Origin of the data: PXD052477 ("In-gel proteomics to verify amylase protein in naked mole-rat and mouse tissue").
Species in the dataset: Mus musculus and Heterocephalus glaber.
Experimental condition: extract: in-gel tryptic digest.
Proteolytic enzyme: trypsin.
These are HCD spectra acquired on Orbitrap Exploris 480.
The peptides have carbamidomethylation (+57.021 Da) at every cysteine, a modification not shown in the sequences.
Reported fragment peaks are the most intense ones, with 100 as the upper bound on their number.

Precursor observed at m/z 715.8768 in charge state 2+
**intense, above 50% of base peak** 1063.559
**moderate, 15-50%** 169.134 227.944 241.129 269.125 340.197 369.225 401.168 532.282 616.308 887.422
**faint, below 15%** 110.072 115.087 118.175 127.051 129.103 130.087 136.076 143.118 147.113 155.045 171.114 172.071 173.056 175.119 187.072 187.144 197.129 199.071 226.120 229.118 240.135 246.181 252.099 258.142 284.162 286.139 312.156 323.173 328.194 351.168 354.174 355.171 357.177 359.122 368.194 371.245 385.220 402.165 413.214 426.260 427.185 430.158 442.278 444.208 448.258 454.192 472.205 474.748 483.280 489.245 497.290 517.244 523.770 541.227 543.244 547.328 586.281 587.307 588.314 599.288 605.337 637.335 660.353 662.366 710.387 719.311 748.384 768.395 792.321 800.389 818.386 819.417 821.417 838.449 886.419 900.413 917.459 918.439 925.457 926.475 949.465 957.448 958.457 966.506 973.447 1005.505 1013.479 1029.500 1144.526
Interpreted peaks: 1063.559 -> y8; 269.125 -> b3; 532.282 -> y8++; 241.129 -> a3; 340.197 -> a4; 616.308 -> PQQYV internal; 818.386 -> PQQYVW[+15.9949] internal; 172.071 -> b2; 517.244 -> PQQY internal; 448.258 -> y3; 838.449 -> y6; 129.103 -> y1-H2O; 368.194 -> b4; 710.387 -> y5; 147.113 -> y1; 547.328 -> y4; 130.087 -> y1-NH3; 351.168 -> b4-NH3; 246.181 -> y2; 523.770 -> y8-NH3++; 252.099 -> b3-NH3; 155.045 -> b2-NH3; 136.076 -> immonium Y; 966.506 -> y7; 821.417 -> y6-NH3
ID: GNPVPQQYVW[+15.9949]VK
How sure: 0.90
Modified residues: oxidation on W10
Elemental formula: C67H99N17O18
Intensity explained: 40%
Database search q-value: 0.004
Protein match: Cell adhesion molecule 3 (Cadm3, Q99N28)
Taxon: Mus musculus
Neutral mass: 1429.739 Da
Order not shown by the fragments: G1-N2